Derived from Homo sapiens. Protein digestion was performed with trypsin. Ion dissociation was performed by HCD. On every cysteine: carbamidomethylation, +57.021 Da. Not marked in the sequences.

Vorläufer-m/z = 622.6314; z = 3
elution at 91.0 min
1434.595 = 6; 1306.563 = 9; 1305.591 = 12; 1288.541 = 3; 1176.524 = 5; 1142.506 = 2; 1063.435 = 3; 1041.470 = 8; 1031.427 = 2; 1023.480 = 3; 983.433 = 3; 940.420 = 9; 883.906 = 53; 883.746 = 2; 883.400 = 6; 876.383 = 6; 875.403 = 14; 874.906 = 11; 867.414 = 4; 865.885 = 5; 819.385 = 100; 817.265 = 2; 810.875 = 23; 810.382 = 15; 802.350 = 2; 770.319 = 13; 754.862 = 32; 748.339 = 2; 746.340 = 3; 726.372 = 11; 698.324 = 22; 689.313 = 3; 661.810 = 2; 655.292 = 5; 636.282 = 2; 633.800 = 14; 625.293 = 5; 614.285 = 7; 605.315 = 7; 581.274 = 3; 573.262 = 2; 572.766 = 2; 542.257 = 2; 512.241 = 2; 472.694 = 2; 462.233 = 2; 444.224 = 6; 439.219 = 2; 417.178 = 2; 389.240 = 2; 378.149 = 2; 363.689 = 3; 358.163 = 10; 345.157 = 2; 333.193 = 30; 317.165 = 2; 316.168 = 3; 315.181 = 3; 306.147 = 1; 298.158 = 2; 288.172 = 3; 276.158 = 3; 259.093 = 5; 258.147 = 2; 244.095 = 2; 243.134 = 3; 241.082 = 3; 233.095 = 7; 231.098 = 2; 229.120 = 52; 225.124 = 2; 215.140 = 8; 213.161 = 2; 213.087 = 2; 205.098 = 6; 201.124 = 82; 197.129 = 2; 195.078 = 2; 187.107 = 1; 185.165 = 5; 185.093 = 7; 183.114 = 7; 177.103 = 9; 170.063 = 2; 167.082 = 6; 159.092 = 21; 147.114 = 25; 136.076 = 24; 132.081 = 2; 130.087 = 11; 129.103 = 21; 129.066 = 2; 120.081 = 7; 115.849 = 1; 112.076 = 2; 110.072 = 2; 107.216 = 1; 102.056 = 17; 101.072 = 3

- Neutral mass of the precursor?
  1864.872 Da, where the mass equals 3 times (m/z − 1.00728).

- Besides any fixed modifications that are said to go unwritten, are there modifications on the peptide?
  None to report.

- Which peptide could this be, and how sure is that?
  VEELENERNQYEWK, probability 99%

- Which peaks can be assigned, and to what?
  101.072,imm(Q)
102.056,imm(E)
129.103,y1-H2O+
130.087,y1-NH3+
136.076,imm(Y)
147.114,y1+
159.092,imm(W)
201.124,a2+
215.140,int. EL-CO
225.124,int. EL-H2O
229.120,b2+
231.098,int. EE-CO
241.082,int. EE-H2O
243.134,int. EL
244.095,int. EN
259.093,int. EE
315.181,y2-H2O+
316.168,y2-NH3+
333.193,y2+
358.163,b3+
444.224,y3-H2O+
462.233,y3+
633.800,y9++
689.313,y10-H2O++
698.324,y10++
754.862,y11++
810.382,y12-H2O++
810.875,y12-NH3++
819.385,y12++
874.906,y13-H2O++
875.403,y13-NH3++
883.906,y13++
Looks chimeric with: GFTGIDSEYEK (2+), giving b2+ 205.098, y2+ 276.158, b3+ 306.147, y3+ 439.219, y5+ 655.292, y6+ 770.319